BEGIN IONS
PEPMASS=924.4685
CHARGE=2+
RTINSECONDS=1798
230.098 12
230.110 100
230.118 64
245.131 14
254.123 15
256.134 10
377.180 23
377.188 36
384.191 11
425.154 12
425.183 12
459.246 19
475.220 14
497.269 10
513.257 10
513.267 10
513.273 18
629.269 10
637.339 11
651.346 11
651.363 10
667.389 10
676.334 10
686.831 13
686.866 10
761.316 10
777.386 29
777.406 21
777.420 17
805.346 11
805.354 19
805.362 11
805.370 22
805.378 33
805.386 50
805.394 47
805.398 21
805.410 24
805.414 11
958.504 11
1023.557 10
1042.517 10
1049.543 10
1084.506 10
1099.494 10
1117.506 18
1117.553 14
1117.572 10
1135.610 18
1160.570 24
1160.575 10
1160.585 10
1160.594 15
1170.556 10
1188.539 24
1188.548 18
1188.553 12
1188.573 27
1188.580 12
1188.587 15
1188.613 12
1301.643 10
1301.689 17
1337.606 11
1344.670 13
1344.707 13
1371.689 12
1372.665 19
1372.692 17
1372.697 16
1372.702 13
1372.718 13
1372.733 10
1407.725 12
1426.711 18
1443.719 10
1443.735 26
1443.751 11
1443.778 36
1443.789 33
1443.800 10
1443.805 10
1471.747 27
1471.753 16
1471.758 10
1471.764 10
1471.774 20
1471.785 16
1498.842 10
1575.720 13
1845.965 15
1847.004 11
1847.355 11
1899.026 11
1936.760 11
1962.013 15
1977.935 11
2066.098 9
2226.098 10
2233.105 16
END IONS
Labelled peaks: y2 +PN (230.110), y3 +F (377.180), b4 (513.273), b5 +Y (676.334), b6 +E (805.386), b10 (1117.506), b11 +A (1188.573), b12 +L (1301.643), b12^2+ (651.346), b13 +A (1372.692), b13^2+ (686.831), b14 +V (1471.753), b2-NH3 (254.123), b9-H2O (1042.517), b10-H2O (1099.494), b11-H2O (1170.556), a6 (777.386), a11 (1160.570), a13 (1344.670), a14 (1443.751), internal PGTGA (384.191), internal PGTGAL (497.269)
Candidates: {"NRIEYEPGTGALAVFPN": 0.99}
PTMs: none
Chemical formula: C83H126N22O26
Calculated mass: 1846.9214 Da
Precursor error: +0.6 ppm
Matched intensity: 27%
Bonds covered: 9 of 16
Protein match: Calsyntenin-1 (CLSTN1, O94985)
Organism: Homo sapiens
Neutral mass: 1846.922 Da

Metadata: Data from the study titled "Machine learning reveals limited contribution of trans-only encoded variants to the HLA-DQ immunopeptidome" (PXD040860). Organism: Homo sapiens. Recorded for this sample: run type: fraction series; strain: IHW09043; material: HLA-homozygous B lymphoblastoid cells; medium: RPMI with 15% fetal bovine serum and sodium pyruvate; extract: HLA-DQ-bound peptides (SPVL3 antibody affinity eluate); fraction: RP-HPLC fraction 23. Undigested sample; no protease applied. For these measurements the instrument was TripleTOF 5600.